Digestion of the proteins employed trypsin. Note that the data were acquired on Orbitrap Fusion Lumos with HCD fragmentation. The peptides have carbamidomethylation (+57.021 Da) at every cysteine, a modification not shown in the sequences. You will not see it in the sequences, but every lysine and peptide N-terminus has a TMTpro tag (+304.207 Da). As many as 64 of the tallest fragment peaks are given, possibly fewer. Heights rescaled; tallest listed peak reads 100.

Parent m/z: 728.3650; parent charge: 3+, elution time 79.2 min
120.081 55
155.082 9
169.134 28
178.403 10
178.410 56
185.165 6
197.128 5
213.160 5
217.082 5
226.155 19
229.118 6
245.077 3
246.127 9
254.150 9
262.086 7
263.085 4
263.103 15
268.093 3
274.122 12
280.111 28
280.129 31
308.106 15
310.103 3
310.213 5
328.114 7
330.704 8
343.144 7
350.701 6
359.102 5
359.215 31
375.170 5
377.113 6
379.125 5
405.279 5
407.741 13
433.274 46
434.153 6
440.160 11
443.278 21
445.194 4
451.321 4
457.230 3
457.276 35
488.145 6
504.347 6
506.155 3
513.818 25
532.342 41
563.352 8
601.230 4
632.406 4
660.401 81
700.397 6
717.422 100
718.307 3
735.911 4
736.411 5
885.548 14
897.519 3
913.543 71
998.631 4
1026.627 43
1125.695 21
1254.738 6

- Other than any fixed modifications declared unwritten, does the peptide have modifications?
  The answer is no.

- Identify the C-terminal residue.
  Asparagine [N].

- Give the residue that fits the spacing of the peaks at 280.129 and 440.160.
  It works out to 160.031, which fits cysteine (C) with carbamidomethylation (residue mass 160.031).

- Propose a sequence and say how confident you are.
  QVQGPVLVEDTCLCFN
Probability correct: 99%

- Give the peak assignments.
  y2: 280.13
y3: 440.16
b1: 433.27
b2: 532.34
b3: 660.40
b4: 717.42
b6: 913.54
b7: 1026.63
b8: 1125.70
b9: 1254.74
y2-NH3: 263.10
b4-NH3: 700.40
a1: 405.28
a2: 504.35
a3: 632.41
a6: 885.55
a7: 998.63
internal GP: 155.08
internal PV-CO: 169.13
internal VL-CO: 185.17
internal PV: 197.13
internal VL: 213.16
internal DT: 217.08
internal VE: 229.12
internal ED: 245.08
internal CL-CO: 246.13
internal GPV: 254.15
internal TC: 262.09
internal CL: 274.12
internal CF-CO: 280.11
internal CF: 308.11
internal PVL: 310.21
internal DTC-H2O: 359.10
internal TCL: 375.17
internal DTC: 377.11
internal CLC: 434.15
internal VEDT: 445.19
internal LVED: 457.23
internal EDTC: 506.16
imm. F: 120.08

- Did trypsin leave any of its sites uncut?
  None.

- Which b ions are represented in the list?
  b1, b2, b3, b4, b6, b7, b8 and b9.

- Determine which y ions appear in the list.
  y2 and y3.